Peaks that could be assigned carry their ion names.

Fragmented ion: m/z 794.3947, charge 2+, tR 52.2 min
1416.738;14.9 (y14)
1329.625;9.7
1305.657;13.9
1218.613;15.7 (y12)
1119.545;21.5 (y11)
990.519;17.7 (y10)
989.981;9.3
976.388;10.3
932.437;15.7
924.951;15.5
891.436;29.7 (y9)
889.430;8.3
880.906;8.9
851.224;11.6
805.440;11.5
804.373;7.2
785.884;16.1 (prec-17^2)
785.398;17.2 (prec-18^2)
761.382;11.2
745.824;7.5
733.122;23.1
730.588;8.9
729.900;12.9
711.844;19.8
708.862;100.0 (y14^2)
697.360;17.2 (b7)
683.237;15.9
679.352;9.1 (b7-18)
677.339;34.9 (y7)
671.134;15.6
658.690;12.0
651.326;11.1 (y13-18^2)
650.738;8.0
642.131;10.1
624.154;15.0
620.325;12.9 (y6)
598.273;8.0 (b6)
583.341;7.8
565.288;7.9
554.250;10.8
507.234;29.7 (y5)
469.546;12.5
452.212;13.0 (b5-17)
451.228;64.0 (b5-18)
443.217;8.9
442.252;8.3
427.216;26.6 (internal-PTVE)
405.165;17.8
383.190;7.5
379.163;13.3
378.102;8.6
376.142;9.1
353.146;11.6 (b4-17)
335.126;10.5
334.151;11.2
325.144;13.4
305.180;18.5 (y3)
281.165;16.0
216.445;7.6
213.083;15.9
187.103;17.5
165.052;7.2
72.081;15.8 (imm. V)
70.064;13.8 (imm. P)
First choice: GNPTVEVDVGLSN[Deamidated]GTK
Assignment confidence: secure
Chemical formula: C66H110N18O27; Calculated monoisotopic mass: 1586.7788 Da; Bonds covered: 9 of 15; Observed mass: 1586.775 Da

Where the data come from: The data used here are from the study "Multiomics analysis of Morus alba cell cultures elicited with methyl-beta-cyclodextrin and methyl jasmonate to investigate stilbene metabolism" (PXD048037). Species: Morus alba. Sample conditions: material: suspension culture cells; extract: total protein, phenol extraction, tryptic digest. The digestion used trypsin. Acquired on 6550 iFunnel Q-TOF LC/MS with CID.